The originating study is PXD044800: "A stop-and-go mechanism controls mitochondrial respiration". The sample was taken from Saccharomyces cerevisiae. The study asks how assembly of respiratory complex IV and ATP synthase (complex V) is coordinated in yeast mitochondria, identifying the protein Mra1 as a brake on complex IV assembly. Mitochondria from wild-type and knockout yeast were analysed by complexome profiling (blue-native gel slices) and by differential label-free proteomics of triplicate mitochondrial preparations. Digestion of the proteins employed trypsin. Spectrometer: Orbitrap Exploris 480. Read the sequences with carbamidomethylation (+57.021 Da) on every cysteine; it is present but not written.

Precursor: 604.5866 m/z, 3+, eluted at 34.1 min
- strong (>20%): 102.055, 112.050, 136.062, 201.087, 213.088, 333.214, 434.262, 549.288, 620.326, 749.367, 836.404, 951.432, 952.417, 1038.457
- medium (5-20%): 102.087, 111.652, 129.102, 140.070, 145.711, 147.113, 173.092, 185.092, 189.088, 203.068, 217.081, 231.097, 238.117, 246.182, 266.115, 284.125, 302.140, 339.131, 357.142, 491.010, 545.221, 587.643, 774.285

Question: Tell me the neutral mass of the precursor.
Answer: 1810.738 Da, calculated as (m/z − 1.00728) × 3.

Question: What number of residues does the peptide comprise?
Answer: 17 residues.

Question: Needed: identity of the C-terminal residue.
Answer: That is lysine (K).

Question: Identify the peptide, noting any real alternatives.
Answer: ETAENNDSDSEADTSVK
Confidence: 99%

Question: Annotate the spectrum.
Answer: y1 147.113, y2 246.182, y3 333.214, y4 434.262, y5 549.288, y6 620.326, y7 749.367, y8 836.404, y9 951.432, y10 1038.457, b2 231.097, b3 302.140, b5 545.221, b7 774.285, y1-H2O 129.102, b2-H2O 213.088, b3-H2O 284.125, a1 102.055, internal TA 173.092, internal TS 189.088, internal AE 201.087, internal DS 203.068, internal SE 217.081

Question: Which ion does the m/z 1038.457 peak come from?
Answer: m/z: 1038.457 | Ion: y10 | Description: the last 10 residues (SDSEADTSVK), charge 1+

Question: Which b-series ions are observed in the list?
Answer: b2, b3, b5 and b7.

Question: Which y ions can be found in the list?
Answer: y1, y2, y3, y4, y5, y6, y7, y8, y9 and y10.